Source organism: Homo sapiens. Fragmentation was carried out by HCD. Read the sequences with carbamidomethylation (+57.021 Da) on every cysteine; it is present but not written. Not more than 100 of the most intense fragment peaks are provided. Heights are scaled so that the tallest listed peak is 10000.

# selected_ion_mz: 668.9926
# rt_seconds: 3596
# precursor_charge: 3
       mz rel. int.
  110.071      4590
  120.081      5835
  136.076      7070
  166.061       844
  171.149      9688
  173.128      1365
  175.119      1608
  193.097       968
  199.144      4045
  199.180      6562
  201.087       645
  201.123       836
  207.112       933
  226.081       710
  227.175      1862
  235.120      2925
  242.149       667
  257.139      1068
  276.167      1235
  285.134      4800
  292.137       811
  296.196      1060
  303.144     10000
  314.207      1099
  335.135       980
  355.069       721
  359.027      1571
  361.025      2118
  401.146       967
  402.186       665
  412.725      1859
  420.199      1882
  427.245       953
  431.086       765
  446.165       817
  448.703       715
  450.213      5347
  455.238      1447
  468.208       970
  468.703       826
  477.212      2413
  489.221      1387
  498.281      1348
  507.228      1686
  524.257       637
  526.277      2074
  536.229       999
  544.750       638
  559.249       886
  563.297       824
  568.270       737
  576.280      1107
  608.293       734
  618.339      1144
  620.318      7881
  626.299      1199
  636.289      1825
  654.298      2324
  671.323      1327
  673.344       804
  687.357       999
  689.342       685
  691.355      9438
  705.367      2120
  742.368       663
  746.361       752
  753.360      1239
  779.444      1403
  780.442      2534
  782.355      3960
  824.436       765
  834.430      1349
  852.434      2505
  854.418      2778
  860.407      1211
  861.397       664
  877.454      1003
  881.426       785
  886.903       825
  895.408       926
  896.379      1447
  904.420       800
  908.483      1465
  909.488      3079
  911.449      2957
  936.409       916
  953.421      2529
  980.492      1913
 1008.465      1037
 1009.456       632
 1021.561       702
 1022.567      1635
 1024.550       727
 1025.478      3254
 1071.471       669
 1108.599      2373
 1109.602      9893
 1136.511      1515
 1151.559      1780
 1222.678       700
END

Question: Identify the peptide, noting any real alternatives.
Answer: VVPHGQSFQNGYAGIFHF 99%

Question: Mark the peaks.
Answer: y2 at 303.144; y3 at 450.213; y4 at 563.297; y5 at 620.318; y6 at 691.355; y7 at 854.418; y9 at 1025.478; b2 at 199.144; b3 at 296.196; b6 at 618.339; b7 at 705.367; b8 at 852.434; b9 at 980.492; b11 at 1151.559; b11++ at 576.280; y2-H2O at 285.134; y10-NH3 at 1136.511; y16-NH3++ at 895.408; b7-H2O at 687.357; b8-H2O at 834.430; a2 at 171.149; a8 at 824.436; PH internal at 235.120; AGI internal at 242.149; PHG internal at 292.137; NGY internal at 335.135; PHGQ internal at 420.199; GIFH internal at 455.238; PHGQS internal at 507.228; PHGQSF internal at 654.298; imm(H) at 110.071; imm(F) at 120.081; imm(Y) at 136.076
Another precursor seems to contribute: IISLETYNLLR (2+, m/z 667.88): y1 at 175.119; b2 at 227.175; b3 at 314.207; y6 at 779.444; y7 at 908.483; y8 at 1021.561; y9 at 1108.599